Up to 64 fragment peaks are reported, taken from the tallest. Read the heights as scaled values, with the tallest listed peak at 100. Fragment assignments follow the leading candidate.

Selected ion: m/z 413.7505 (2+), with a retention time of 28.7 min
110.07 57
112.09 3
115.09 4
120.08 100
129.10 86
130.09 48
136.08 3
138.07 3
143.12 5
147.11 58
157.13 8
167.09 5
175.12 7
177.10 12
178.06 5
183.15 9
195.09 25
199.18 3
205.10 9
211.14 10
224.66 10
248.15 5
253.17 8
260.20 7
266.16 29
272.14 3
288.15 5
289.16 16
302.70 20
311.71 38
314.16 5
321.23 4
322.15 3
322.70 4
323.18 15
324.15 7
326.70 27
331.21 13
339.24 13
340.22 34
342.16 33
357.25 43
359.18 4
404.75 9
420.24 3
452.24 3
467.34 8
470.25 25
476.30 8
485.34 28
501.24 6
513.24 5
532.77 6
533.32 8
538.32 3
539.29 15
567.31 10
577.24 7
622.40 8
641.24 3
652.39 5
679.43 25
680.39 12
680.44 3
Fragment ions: [(147.11, "y1 +K"), (260.20, "y2 +I"), (357.25, "y3 +P"), (485.34, "y4 +K"), (622.40, "y5 +H"), (311.71, "y5²⁺"), (679.43, "y6 +G"), (340.22, "y6²⁺"), (205.10, "b2 +FG"), (342.16, "b3 +H"), (470.25, "b4 +K"), (567.31, "b5 +P"), (680.39, "b6 +I"), (129.10, "y1-H2O"), (130.09, "y1-NH3"), (339.24, "y3-H2O"), (467.34, "y4-H2O"), (324.15, "b3-H2O"), (452.24, "b4-H2O"), (177.10, "a2"), (314.16, "a3"), (652.39, "a6"), (404.75, "parent-H2O²⁺"), (167.09, "internal-GH-CO"), (183.15, "internal-PI-CO"), (195.09, "internal-GH"), (211.14, "internal-PI"), (266.16, "internal-HK"), (323.18, "internal-GHK"), (420.24, "internal-GHKP"), (476.30, "internal-HKPI"), (110.07, "H immonium"), (120.08, "F immonium")]
Leading candidate: FGHKPIK, 0.99
Chemical formula: C40H63N11O8
Bond coverage: 6 of 6
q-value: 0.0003
Measured neutral mass: 825.486 Da
Order not fixed by the main ion series: none

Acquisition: Enzymatic digestion was performed using trypsin. The mass spectrometer used was Orbitrap Exploris 480, with HCD as the fragmentation method.